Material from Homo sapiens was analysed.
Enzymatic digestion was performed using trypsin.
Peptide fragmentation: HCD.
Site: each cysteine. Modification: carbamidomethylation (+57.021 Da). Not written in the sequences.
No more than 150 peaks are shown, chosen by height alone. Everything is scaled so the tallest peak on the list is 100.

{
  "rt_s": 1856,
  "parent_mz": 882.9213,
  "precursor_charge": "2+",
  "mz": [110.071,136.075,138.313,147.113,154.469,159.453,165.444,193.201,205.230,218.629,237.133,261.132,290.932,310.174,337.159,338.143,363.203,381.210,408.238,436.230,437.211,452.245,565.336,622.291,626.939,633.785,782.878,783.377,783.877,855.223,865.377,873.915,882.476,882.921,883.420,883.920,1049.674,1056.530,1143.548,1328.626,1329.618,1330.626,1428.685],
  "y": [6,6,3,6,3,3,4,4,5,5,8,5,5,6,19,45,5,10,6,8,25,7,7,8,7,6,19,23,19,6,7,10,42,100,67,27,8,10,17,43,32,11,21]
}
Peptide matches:
1. AQ(deam)HVGQSSSSTELAAYK (confidence 95%)
Modifications: deamidation on Q2; Chemical formula: C74H117N21O29; Calculated monoisotopic mass: 1763.8326 Da; Precursor mass error: -2.6 ppm; Intensity explained: 69%; Bonds covered: 9 of 16; Protein: Carboxy-terminal domain RNA polymerase II polypeptide A small phosphatase 2 (CTDSP2, O14595); Measured neutral mass: 1763.828 Da; Residues whose order the peaks leave open: A1-Q2, G5-Q6, S7-E12
Fragment annotation: y1 147.113, y2 310.174, y3 381.210, y4 452.245, y5 565.336, y11 1143.548, y13 1328.626, y15++ 782.878, b3 338.143, b4 437.211, b6 622.291, y3-H2O 363.203, b9-H2O 865.377, parent-H2O++ 873.915, parent++ 882.921, internal HV 237.133, imm. H 110.071, imm. Y 136.075, y15++ M+1 783.377, y15++ M+2 783.877, parent++ M+1 883.420, parent++ M+2 883.920